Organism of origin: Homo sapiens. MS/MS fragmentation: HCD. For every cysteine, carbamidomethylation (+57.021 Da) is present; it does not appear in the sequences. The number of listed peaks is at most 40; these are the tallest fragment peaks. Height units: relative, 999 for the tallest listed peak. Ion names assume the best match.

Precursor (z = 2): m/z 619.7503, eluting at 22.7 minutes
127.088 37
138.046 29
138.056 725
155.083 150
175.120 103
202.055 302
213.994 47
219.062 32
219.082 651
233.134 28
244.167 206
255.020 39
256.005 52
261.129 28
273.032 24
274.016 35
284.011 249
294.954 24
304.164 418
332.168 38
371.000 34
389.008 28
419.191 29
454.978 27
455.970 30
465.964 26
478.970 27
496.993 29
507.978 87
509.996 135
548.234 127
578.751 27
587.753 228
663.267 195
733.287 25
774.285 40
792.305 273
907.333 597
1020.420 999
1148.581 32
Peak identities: {"y1": 175.120, "y2": 304.164, "y3": 419.191, "y4": 548.234, "y5": 663.267, "y6": 792.305, "y7": 907.333, "y8": 1020.420, "b2": 219.082, "b3": 332.168, "b2-CH4SO": 155.083, "precursor-CH4SO 2+": 587.753, "internal-M(+15.99)L-CO": 233.134, "internal-M(+15.99)L": 261.129}
Proposed sequence: AM(+15.99)LDEDEDER
Assignment confidence: 99%
Modified residues: oxidation on M2; Chemical formula: C47H75N13O24S; Theoretical neutral mass: 1237.4769 Da; Cleavages seen: 8 of 9; Observed mass: 1237.486 Da